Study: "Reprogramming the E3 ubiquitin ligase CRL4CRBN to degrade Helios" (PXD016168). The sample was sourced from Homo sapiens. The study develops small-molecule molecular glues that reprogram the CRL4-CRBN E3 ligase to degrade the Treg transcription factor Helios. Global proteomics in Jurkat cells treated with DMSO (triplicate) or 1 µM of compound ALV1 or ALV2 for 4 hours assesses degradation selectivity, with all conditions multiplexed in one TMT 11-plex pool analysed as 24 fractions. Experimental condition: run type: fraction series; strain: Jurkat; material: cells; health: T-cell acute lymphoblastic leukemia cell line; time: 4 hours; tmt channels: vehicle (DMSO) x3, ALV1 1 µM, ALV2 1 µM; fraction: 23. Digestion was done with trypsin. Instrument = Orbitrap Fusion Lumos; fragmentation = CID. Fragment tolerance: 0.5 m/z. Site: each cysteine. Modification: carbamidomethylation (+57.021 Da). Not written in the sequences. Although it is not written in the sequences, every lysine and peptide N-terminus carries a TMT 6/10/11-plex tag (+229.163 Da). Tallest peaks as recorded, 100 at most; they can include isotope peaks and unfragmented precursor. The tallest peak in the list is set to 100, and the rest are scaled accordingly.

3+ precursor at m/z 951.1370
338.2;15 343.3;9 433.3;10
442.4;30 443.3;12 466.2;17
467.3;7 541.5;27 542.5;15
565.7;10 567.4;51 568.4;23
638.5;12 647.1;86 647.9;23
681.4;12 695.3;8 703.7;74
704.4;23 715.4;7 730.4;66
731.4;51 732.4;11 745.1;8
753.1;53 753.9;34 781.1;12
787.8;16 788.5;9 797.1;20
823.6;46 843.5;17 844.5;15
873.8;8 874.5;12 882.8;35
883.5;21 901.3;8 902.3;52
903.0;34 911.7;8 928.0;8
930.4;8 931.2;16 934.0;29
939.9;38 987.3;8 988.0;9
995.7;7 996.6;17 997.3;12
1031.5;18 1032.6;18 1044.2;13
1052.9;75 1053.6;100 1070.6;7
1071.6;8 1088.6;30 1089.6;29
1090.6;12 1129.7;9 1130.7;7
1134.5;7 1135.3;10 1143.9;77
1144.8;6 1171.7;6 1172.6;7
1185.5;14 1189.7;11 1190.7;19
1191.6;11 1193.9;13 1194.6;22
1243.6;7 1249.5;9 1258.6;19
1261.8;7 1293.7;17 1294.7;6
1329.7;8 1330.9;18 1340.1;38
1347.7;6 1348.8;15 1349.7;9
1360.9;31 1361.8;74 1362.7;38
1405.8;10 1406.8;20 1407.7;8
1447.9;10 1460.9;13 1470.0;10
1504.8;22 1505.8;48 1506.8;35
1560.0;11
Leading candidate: DGEQLENNYLVSATGSTLYTQYR - probable
Calculated monoisotopic mass: 2850.3875 Da
Error: +0.6 ppm
Explained intensity: 31%
Cleavages seen: 12 of 22
From protein: Embigin (EMB, Q6PCB8)
Species: Homo sapiens
Neutral mass: 2850.389 Da
Peak annotations:
mz,ion
338.2,y2
466.2,y3
567.4,y4
730.4,y5
843.5,y6
1031.5,y8
1088.6,y9
1189.7,y10
1347.7,y12
1560.0,y14
1129.7,b8
647.1,b9++
1405.8,b10
1504.8,b11
753.1,b11++
882.8,b14++
1193.9,b20++
1070.6,y9-H2O
1071.6,y9-NH3
1171.7,y10-H2O
1172.6,y10-NH3
1243.6,y11-NH3
902.3,b15-H2O++
1052.9,b18-H2O++
467.3,y3 isotope
568.4,y4 isotope
1130.7,b8 isotope